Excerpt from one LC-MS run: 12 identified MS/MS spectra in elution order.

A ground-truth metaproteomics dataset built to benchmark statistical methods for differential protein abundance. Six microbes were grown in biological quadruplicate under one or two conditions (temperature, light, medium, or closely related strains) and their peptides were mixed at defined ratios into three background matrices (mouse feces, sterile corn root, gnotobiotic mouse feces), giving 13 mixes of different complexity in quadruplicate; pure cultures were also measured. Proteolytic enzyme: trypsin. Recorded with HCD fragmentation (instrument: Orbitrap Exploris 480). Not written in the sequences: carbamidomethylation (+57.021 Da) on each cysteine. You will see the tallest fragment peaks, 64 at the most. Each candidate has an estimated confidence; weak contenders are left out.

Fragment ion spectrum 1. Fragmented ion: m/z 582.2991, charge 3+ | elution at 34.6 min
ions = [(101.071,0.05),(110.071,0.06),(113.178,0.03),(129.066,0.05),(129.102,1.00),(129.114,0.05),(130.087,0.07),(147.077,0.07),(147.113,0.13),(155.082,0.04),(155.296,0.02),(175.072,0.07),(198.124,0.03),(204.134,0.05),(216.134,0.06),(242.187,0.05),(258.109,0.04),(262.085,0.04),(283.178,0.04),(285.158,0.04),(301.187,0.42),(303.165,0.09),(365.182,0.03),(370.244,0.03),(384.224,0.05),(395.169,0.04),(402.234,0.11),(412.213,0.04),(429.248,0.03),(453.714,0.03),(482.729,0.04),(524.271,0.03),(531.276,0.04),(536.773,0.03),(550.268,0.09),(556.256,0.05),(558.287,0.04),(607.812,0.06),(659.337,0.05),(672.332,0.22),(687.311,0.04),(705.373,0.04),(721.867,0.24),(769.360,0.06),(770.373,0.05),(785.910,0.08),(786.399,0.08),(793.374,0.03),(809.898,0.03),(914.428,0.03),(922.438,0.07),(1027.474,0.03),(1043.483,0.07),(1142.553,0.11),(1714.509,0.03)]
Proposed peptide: SSKVEQVASRDEQPGK (0.99)
Elemental formula: C71H121N23O28 | Matched intensity: 71%
Explained peaks: 147.113 is y1, 204.134 is y2, 301.187 is y3, 429.248 is y4, 558.287 is y5, 607.812 is y11(2+), 672.332 is y12(2+), 721.867 is y13(2+), 785.910 is y14(2+), 175.072 is b2, 303.165 is b3, 402.234 is b4, 531.276 is b5, 659.337 is b6, 129.102 is y1-H2O, 130.087 is y1-NH3, 283.178 is y3-H2O, 412.213 is y4-NH3, 285.158 is b3-H2O, 384.224 is b4-H2O, 147.077 is a2, 155.082 is int PG, 198.124 is int SK-H2O, 216.134 is int SK, 258.109 is int EQ, 101.071 is Imm-Q, 129.114 is Imm-R

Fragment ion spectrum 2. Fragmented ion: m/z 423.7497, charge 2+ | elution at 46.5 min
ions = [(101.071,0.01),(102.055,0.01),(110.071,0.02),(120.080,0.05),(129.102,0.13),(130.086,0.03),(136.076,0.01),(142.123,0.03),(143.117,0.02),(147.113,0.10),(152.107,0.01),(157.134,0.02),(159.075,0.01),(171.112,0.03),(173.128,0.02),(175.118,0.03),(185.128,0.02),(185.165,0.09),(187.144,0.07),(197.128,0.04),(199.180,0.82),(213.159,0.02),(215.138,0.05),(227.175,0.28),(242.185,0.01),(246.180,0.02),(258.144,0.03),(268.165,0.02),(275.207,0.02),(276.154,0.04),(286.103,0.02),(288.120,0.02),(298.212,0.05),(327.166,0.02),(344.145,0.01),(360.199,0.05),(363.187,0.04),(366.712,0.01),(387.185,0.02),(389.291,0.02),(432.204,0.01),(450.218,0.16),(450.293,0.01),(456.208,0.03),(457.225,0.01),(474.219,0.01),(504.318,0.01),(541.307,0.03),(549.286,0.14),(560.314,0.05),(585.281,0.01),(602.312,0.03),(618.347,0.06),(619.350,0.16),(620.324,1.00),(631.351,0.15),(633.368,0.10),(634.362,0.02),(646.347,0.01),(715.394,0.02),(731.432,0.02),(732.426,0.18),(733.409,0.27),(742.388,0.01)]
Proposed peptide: LLAVSSEK (0.99)
Elemental formula: C37H67N9O13 | Matched intensity: 67%
Explained peaks: 147.113 is y1, 276.154 is y2, 363.187 is y3, 450.218 is y4, 549.286 is y5, 620.324 is y6, 733.409 is y7, 227.175 is b2, 298.212 is b3, 129.102 is y1-H2O, 130.086 is y1-NH3, 258.144 is y2-H2O, 432.204 is y4-H2O, 602.312 is y6-H2O, 715.394 is y7-H2O, 199.180 is a2, 143.117 is int AV-CO, 157.134 is int LA-CO, 171.112 is int AV, 185.128 is int LA, 102.055 is Imm-E

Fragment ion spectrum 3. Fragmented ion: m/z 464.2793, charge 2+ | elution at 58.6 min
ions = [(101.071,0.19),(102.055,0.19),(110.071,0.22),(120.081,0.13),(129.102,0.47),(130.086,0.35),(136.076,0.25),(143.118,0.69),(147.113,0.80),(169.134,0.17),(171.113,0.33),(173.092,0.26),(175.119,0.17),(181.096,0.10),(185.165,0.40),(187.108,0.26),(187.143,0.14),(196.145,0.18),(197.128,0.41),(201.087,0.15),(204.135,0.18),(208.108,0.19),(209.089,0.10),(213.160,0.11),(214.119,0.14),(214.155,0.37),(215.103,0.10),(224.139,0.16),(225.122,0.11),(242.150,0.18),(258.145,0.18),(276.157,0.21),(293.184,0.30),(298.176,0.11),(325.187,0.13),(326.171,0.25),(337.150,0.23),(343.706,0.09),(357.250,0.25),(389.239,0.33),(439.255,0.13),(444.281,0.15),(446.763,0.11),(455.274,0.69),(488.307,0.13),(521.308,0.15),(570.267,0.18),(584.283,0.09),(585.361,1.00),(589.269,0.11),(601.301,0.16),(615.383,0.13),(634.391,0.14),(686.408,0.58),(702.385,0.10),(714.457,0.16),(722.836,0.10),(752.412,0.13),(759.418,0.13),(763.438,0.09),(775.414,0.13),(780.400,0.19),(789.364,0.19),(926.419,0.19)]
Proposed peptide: QLTPVLEK (0.99)
Elemental formula: C42H74N10O13 | Matched intensity: 57%
Explained peaks: 147.113 is y1, 276.157 is y2, 389.239 is y3, 488.307 is y4, 585.361 is y5, 293.184 is y5(2+), 686.408 is y6, 343.706 is y6(2+), 242.150 is b2, 129.102 is y1-H2O, 130.086 is y1-NH3, 258.145 is y2-H2O, 224.139 is b2-H2O, 225.122 is b2-NH3, 325.187 is b3-H2O, 326.171 is b3-NH3, 521.308 is b5-H2O, 634.391 is b6-H2O, 763.438 is b7-H2O, 101.071 is a1, 214.155 is a2, 455.274 is precursor-H2O(2+), 169.134 is int PV-CO, 185.165 is int VL-CO, 197.128 is int PV, 213.160 is int VL, 298.176 is int TPV, 439.255 is int PVLE, 102.055 is Imm-E

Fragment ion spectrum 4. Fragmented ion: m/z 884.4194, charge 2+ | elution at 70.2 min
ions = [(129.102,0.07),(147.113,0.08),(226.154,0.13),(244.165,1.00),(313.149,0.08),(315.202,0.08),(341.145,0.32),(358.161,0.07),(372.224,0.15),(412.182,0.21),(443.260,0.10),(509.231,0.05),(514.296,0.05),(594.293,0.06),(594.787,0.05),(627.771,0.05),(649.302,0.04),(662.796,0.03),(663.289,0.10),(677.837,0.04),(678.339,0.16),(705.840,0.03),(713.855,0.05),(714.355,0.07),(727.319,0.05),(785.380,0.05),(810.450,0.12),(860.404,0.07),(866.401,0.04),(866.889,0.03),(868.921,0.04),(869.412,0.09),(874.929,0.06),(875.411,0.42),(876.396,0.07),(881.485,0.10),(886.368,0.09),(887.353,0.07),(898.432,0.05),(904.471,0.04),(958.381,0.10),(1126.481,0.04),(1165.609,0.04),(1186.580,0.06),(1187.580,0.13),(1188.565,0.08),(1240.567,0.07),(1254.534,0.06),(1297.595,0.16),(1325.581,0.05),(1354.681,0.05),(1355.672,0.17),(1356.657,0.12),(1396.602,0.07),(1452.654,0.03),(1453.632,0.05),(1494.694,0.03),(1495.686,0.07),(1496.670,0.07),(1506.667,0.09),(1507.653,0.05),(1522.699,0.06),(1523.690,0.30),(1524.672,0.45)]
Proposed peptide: EVEIGPNMTAGELHDR (0.90)
Elemental formula: C73H118N22O27S | Matched intensity: 14%
Explained peaks: 898.432 is y8, 1240.567 is y11, 1297.595 is y12, 649.302 is y12(2+), 705.840 is y13(2+), 358.161 is b3, 1126.481 is y10-NH3, 1522.699 is y14-NH3, 875.411 is precursor-H2O(2+)

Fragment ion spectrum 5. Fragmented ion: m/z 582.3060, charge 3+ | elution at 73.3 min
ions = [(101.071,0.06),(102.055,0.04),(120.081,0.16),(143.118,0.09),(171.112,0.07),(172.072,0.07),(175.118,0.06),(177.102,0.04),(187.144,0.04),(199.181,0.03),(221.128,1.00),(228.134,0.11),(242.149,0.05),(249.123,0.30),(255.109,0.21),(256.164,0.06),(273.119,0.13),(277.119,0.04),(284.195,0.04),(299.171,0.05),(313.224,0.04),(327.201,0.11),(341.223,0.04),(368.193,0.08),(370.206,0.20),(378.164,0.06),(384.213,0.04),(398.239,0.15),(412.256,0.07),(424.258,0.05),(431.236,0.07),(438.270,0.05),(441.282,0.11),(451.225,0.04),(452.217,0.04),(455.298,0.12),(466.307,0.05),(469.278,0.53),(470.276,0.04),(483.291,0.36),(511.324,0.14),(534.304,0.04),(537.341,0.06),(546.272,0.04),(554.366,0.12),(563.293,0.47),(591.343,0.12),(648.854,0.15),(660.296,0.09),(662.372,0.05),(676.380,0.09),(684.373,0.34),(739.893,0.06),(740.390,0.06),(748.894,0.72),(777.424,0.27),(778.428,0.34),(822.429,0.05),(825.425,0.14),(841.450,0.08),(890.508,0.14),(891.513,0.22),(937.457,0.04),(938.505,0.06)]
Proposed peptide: TFEADAIRPAIEAGQR (0.98)
Elemental formula: C75H121N23O25 | Matched intensity: 38%
Explained peaks: 175.118 is y1, 431.236 is y4, 841.450 is y8, 591.343 is y11(2+), 648.854 is y12(2+), 684.373 is y13(2+), 748.894 is y14(2+), 822.429 is y15(2+), 249.123 is b2, 378.164 is b3, 739.893 is y14-H2O(2+), 221.128 is a2, 101.071 is Imm-Q, 102.055 is Imm-E, 120.081 is Imm-F, 740.390 is y14-H2O(2+)+i
Likely interfering peptide: NGTITIPYAGR (2+), giving 172.072 is b2, 273.119 is b3, 563.293 is y5, 676.380 is y6, 777.424 is y7, 890.508 is y8

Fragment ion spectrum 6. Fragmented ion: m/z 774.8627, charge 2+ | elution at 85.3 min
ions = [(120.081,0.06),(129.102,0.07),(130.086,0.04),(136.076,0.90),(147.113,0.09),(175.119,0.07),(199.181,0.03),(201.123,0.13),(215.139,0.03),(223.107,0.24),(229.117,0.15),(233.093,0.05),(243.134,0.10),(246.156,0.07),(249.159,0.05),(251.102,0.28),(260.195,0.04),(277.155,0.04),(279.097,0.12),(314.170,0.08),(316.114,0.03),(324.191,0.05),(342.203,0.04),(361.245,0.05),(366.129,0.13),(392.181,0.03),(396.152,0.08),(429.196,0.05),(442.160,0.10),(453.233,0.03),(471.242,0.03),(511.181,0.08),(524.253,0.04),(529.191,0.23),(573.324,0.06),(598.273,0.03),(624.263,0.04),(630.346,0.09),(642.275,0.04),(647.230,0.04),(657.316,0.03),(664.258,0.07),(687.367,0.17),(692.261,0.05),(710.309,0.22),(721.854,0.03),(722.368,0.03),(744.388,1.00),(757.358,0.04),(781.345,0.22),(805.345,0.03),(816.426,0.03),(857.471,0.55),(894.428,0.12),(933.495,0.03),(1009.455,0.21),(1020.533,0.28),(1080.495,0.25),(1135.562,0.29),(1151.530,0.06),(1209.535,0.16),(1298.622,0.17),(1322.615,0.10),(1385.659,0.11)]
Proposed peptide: YSYDYLGGGPDTLK (0.99)
Elemental formula: C71H101N15O24 | Matched intensity: 68%
Explained peaks: 147.113 is y1, 260.195 is y2, 361.245 is y3, 573.324 is y5, 630.346 is y6, 687.367 is y7, 744.388 is y8, 857.471 is y9, 1020.533 is y10, 1135.562 is y11, 1298.622 is y12, 1385.659 is y13, 251.102 is b2, 529.191 is b4, 692.261 is b5, 805.345 is b6, 129.102 is y1-H2O, 130.086 is y1-NH3, 233.093 is b2-H2O, 396.152 is b3-H2O, 511.181 is b4-H2O, 223.107 is a2, 664.258 is a5, 215.139 is int TL, 249.159 is int YL-CO, 277.155 is int YL, 279.097 is int YD, 366.129 is int SYD, 392.181 is int DYL, 442.160 is int YDY, 136.076 is Imm-Y

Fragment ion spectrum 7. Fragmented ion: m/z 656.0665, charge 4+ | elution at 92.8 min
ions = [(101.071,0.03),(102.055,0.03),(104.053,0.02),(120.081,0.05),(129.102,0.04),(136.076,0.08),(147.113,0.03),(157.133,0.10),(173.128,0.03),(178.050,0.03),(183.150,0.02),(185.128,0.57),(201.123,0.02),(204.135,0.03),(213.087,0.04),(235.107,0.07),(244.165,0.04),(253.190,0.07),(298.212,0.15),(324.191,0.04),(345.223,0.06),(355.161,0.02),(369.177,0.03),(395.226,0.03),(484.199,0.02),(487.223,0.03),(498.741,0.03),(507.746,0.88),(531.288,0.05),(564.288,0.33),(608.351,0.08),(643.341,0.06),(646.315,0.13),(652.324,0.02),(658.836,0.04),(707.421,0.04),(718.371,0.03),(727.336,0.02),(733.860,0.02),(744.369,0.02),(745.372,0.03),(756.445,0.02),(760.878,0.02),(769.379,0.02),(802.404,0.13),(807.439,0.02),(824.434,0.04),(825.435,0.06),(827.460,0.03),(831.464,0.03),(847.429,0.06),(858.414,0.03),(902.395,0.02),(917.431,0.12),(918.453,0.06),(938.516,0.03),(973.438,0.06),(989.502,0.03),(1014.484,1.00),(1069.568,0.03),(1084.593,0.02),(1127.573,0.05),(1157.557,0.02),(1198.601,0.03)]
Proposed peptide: DFDRPLNENGFGDAEIIADKAADK (0.90)
Elemental formula: C113H173N31O41 | Matched intensity: 9%
Explained peaks: 147.113 is y1, 718.371 is y7, 831.464 is y8, 658.836 is y13(2+), 760.878 is y15(2+), 744.369 is b6, 858.414 is b7, 129.102 is y1-H2O, 1127.573 is y11-NH3, 727.336 is b6-NH3, 235.107 is a2, 102.055 is Imm-E, 120.081 is Imm-F
Likely interfering peptide: IALPDGVDADIGR (2+), giving 185.128 is b2, 298.212 is b3, 345.223 is y3, 531.288 is y5, 646.315 is y6, 802.404 is y8, 917.431 is y9, 1014.484 is y10, 1198.601 is y12

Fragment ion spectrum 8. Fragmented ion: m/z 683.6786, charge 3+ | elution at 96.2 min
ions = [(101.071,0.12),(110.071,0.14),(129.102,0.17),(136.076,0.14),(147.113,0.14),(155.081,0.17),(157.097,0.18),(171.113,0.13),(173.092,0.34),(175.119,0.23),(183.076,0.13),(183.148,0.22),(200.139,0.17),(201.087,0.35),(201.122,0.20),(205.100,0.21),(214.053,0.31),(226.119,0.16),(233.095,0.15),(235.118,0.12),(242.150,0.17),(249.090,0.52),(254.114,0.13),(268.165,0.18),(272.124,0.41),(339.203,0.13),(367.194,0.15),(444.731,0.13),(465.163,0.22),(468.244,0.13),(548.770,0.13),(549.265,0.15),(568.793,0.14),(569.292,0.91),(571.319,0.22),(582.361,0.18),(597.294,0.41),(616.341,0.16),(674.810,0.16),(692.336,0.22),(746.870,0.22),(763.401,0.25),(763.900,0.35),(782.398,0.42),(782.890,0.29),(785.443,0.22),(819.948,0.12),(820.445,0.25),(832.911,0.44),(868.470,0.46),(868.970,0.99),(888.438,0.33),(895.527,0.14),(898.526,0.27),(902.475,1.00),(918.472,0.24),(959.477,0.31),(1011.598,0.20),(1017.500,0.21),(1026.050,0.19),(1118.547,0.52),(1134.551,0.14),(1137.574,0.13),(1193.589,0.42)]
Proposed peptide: EAALTAAVEPHAWMPAVER (0.99)
Elemental formula: C91H141N25O27S | Matched intensity: 29%
Explained peaks: 175.119 is y1, 571.319 is y5, 888.438 is y7, 959.477 is y8, 548.770 is y9(2+), 1193.589 is y10, 597.294 is y10(2+), 746.870 is y13(2+), 832.911 is y15(2+), 201.087 is b2, 272.124 is b3, 183.076 is b2-H2O, 254.114 is b3-H2O, 367.194 is b4-H2O, 468.244 is b5-H2O, 173.092 is a2, 242.150 is int AAV, 268.165 is int PAV, 110.071 is Imm-H
Likely interfering peptide: TM(+15.99)TDPLGDMLTR (2+), giving 249.090 is b2, 465.163 is b4, 692.336 is y6, 902.475 is y8, 1017.500 is y9, 1118.547 is y10

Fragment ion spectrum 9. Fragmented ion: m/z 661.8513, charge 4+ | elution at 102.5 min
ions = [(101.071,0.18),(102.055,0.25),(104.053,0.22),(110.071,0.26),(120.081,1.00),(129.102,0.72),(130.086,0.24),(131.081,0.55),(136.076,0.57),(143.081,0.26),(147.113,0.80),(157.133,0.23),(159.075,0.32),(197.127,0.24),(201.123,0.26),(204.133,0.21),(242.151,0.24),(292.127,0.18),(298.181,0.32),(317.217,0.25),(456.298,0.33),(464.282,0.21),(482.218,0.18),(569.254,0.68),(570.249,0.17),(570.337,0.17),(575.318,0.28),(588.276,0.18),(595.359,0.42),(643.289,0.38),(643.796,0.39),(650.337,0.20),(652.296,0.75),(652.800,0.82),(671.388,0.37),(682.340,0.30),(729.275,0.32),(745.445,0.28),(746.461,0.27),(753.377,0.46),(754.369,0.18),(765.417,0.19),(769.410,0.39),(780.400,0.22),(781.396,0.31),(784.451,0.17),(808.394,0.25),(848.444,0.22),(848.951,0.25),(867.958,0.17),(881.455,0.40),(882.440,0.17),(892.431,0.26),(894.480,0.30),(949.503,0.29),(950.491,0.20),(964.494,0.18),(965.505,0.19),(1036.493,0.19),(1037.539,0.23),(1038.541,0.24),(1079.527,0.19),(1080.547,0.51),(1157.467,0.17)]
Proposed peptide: SAPGLKQPDIQYHFLPVAISYDGK (0.90)
Elemental formula: C123H186N30O35 | Matched intensity: 36%
Explained peaks: 147.113 is y1, 204.133 is y2, 482.218 is y4, 569.254 is y5, 682.340 is y6, 753.377 is y7, 949.503 is y9, 159.075 is b2, 848.444 is b15(2+), 129.102 is y1-H2O, 130.086 is y1-NH3, 131.081 is a2, 101.071 is Imm-Q, 110.071 is Imm-H, 120.081 is Imm-F, 136.076 is Imm-Y, 848.951 is b15(2+)+i

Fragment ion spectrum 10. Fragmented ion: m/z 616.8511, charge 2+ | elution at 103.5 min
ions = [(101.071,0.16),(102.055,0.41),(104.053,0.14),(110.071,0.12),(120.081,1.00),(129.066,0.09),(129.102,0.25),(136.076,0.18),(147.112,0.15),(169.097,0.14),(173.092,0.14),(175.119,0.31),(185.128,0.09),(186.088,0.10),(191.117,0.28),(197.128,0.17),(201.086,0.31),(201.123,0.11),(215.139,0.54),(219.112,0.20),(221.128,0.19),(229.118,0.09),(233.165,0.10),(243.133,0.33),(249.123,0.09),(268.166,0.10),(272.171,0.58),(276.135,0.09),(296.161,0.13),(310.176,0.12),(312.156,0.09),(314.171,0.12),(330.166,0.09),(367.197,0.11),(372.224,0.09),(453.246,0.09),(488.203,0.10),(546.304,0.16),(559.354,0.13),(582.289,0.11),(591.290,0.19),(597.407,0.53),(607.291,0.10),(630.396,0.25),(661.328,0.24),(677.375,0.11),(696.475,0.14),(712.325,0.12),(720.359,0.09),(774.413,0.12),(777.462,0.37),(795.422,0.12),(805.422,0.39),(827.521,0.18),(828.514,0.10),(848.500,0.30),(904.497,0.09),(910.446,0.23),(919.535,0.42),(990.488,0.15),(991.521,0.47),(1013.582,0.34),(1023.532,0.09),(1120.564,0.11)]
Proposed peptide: EAIAAFAVTLAR (0.99)
Elemental formula: C56H93N15O16 | Matched intensity: 31%
Explained peaks: 175.119 is y1, 559.354 is y5, 630.396 is y6, 777.462 is y7, 848.500 is y8, 919.535 is y9, 201.086 is b2, 314.171 is b3, 296.161 is b3-H2O, 367.197 is b4-H2O, 102.055 is a1, 173.092 is a2, 120.081 is Imm-F

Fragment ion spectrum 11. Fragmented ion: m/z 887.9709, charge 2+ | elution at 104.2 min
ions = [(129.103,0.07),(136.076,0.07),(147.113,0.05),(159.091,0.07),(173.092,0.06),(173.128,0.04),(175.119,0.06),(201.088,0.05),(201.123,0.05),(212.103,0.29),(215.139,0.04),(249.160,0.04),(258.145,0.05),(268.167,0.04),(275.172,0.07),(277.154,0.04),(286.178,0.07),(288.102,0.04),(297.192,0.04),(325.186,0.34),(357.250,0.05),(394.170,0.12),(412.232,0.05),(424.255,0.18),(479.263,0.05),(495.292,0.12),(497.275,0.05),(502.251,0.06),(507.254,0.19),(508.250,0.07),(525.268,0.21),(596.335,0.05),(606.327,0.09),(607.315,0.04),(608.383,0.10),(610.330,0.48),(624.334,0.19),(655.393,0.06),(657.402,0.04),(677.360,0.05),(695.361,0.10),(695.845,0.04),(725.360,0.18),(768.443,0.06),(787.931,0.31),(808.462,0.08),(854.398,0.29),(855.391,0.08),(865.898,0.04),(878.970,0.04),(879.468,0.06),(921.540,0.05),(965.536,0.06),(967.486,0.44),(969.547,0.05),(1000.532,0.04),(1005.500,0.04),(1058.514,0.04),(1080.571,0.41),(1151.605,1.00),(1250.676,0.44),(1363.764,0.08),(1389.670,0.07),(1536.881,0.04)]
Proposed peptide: EAPNLVALLEDPTHQK (0.99)
Elemental formula: C78H127N21O26 | Matched intensity: 78%
Explained peaks: 147.113 is y1, 275.172 is y2, 412.232 is y3, 610.330 is y5, 725.360 is y6, 854.398 is y7, 967.486 is y8, 1080.571 is y9, 1151.605 is y10, 1250.676 is y11, 1363.764 is y12, 787.931 is y14(2+), 201.088 is b2, 525.268 is b5, 624.334 is b6, 808.462 is b8, 921.540 is b9, 129.103 is y1-H2O, 258.145 is y2-NH3, 394.170 is b4-H2O, 507.254 is b5-H2O, 606.327 is b6-H2O, 607.315 is b6-NH3, 677.360 is b7-H2O, 173.092 is a2, 497.275 is a5, 878.970 is precursor-H2O(2+), 879.468 is precursor-NH3(2+), 212.103 is int PN, 325.186 is int PNL, 424.255 is int PNLV, 495.292 is int PNLVA

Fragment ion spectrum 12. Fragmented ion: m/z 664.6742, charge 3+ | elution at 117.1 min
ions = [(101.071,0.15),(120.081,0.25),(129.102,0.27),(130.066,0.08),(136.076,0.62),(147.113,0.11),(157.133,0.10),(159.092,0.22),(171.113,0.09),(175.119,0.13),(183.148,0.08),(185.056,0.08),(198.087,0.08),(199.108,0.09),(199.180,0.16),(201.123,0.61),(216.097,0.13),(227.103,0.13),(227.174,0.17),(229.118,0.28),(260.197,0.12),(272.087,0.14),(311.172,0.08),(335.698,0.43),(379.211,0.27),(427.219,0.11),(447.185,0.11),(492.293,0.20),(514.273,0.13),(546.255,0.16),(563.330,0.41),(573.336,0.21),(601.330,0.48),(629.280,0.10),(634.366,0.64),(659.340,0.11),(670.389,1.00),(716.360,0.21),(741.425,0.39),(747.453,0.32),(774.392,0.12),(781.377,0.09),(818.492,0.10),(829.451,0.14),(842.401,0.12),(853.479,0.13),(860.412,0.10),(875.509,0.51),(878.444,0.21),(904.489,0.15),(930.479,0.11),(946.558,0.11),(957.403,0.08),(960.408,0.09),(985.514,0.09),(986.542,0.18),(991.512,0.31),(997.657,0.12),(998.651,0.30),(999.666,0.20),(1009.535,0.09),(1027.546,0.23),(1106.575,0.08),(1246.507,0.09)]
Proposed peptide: DLPDYAVLNSYAPPVTTR (0.90)
Elemental formula: C90H138N22O29 | Matched intensity: 35%
Explained peaks: 175.119 is y1, 573.336 is y5, 670.389 is y6, 335.698 is y6(2+), 741.425 is y7, 904.489 is y8, 991.512 is y9, 229.118 is b2, 930.479 is y17-NH3(2+), 201.123 is a2, 447.185 is int PDYA, 546.255 is int PDYAV, 659.340 is int PDYAVL, 136.076 is Imm-Y
Likely interfering peptide: DSSPEISGNCAGALAALGFR (3+), giving 379.211 is y3, 492.293 is y4, 563.330 is y5, 629.280 is b6, 634.366 is y6, 747.453 is y7, 818.492 is y8, 875.509 is y9, 1106.575 is y11, 1246.507 is b13